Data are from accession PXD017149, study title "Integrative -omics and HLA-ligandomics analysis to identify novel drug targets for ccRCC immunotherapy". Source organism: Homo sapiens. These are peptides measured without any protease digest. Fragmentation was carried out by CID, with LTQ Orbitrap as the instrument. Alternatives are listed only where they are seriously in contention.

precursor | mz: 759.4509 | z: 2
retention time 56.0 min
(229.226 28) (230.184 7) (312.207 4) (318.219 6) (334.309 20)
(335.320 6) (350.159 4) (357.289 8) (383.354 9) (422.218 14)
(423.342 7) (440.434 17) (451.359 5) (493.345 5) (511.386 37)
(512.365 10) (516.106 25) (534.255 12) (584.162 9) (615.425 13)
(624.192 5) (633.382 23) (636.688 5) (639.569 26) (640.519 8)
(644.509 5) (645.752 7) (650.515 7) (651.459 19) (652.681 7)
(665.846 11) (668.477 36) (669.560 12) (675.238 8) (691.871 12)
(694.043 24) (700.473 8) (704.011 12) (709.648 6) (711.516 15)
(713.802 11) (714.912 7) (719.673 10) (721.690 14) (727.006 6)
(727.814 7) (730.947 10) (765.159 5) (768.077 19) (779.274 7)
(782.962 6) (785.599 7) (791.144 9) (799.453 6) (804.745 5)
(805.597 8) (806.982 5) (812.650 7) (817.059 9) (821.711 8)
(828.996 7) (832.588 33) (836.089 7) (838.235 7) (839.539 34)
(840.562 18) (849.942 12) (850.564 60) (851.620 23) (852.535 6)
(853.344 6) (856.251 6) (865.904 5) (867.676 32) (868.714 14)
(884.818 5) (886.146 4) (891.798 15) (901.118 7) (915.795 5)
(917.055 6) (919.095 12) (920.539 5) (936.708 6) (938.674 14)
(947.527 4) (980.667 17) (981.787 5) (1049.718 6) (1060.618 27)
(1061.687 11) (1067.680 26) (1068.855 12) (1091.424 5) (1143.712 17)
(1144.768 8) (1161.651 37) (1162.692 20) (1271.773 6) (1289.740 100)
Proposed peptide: TSYVSLKAPLTKPL
Assignment confidence: 0.90
Molecular formula: C71H120N16O20
Share of listed intensity explained: 21%
Observed mass: 1516.887 Da
Peak identities:
* 980.667 = y9
* 1067.680 = y10
* 947.527 = b9
* 1060.618 = b10
* 1161.651 = b11
* 1289.740 = b12
* 850.564 = y8-NH3
* 1271.773 = b12-H2O